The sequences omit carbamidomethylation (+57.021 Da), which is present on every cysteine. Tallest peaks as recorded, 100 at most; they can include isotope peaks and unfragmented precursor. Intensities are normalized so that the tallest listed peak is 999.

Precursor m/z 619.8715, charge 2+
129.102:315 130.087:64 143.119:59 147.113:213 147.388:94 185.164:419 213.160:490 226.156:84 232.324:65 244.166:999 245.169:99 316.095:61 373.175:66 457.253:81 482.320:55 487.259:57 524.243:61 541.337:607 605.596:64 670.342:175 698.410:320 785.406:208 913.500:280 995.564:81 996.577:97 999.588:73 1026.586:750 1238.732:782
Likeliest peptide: IVIKEDPSLPK, 0.99
Molecular formula: C57H99N13O17
Intensity explained: 86%
Observed mass: 1237.728 Da
Stretches of unproven order: I1-V2, E5-D6, P7-L9
Explained peaks: 129.10 [y1-H2O], 130.09 [y1-NH3], 147.11 [y1], 185.16 [a2], 213.16 [b2], 226.16 [y2-H2O], 244.17 [y2], 245.17 [y2 iso1], 373.18 [internal KED], 457.25 [y8^2], 541.34 [y5], 698.41 [b6], 785.41 [y7], 913.50 [y8], 1026.59 [y9], 1238.73 [prec]

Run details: Organisms in this study: Spodoptera frugiperda and Trichoplusia ni. Conditions of this sample: strain: High Five; material: cells; extract: tryptic peptides, high pH reversed-phase prefractionated; method: MaxQuant Andromeda peak list, HCD FTMS. The protease used was trypsin. Processing: isotope clusters collapsed and converted to charge 1; other peaks left as measured.